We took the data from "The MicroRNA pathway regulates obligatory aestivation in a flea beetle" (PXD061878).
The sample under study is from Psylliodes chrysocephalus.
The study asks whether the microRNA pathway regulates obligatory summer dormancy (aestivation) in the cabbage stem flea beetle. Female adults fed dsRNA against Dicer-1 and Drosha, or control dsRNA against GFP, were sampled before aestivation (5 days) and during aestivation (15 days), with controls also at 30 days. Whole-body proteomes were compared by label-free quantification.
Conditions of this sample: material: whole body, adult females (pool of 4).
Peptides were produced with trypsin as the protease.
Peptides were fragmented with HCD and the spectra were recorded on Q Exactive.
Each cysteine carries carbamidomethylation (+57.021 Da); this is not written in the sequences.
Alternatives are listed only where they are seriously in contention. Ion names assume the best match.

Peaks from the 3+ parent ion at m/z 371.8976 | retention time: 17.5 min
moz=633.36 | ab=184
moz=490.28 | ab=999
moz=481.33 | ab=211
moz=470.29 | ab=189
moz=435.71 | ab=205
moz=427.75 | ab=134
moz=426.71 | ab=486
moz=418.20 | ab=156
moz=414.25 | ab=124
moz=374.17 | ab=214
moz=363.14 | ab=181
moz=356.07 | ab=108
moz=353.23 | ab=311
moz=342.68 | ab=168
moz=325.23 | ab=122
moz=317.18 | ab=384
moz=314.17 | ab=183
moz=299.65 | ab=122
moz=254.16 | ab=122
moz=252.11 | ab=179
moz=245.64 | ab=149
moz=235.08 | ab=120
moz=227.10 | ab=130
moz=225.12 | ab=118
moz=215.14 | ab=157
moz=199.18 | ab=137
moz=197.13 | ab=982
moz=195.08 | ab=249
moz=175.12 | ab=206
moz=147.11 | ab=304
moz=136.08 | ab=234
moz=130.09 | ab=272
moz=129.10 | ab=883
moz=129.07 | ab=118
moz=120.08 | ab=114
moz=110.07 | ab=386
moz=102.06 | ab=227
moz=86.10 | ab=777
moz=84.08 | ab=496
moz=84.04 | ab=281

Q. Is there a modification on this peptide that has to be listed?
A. Negative.

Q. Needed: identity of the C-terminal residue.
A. Lysine, symbol K.

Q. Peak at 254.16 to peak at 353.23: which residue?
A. Gap of 99.07 observed, consistent with residue mass 99.07 for valine (V).

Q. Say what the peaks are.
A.
147.11 y1 +K
633.36 y5
317.18 y5²⁺
254.16 b2 +RP
353.23 b3 +V
481.33 b4 +K
427.75 b7²⁺ +PEF
129.10 y1-H2O
130.09 y1-NH3
325.23 a3
374.17 int(PEF)
84.04 E-H2O immonium
84.08 K-NH3 immonium
86.10 L/I immonium
102.06 E immonium
120.08 F immonium

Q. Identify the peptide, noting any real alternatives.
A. RPVKPEFIK
Confidence: 99%

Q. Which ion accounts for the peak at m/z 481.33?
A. m/z 481.33 is labelled b4, which refers to the first 4 residues (RPVK), charge 1+.